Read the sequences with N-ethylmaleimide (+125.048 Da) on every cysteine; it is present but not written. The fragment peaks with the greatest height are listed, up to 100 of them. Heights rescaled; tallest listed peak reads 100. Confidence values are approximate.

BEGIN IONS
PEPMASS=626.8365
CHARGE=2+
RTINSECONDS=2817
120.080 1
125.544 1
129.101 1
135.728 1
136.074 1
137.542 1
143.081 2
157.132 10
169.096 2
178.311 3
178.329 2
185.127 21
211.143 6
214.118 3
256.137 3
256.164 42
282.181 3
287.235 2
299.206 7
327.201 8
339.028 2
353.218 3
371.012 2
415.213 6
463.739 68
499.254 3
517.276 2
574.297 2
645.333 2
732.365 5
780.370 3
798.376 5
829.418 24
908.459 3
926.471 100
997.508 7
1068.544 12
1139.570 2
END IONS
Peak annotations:
517.276: y4+
574.297: y5+ +G
645.333: y6+ +A
732.365: y7+ +S
829.418: y8+ +P
415.213: y8++
926.471: y9+ +P
463.739: y9++
997.508: y10+ +A
499.254: y10++
1068.544: y11+ +A
1139.570: y12+ +A
185.127: b2+ +LA
256.164: b3+ +A
327.201: b4+ +A
129.101: y1-H2O+
908.459: y9-H2O+
157.132: a2+
299.206: a4+
143.081: AA internal
169.096: AP internal
214.118: AAA internal
Likeliest peptide: LAAAPPSAGPWSK (near certain, 99%)
Modifications: none
Chemical formula: C58H89N15O16
Mass error: -2.2 ppm
Intensity explained: 90%
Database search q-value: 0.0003
Neutral mass: 1251.658 Da

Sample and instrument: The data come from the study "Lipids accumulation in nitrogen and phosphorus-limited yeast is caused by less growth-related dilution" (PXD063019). Species listed for the study: Yarrowia lipolytica and Rhodotorula toruloides. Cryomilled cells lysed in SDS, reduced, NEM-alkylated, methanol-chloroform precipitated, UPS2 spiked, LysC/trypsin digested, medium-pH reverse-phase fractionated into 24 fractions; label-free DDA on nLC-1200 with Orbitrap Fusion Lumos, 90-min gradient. The sample: strain: IFO0880; material: cells; method: label-free data-dependent acquisition, Orbitrap Fusion Lumos. The proteins had been digested by trypsin. Note that fragmentation was by HCD.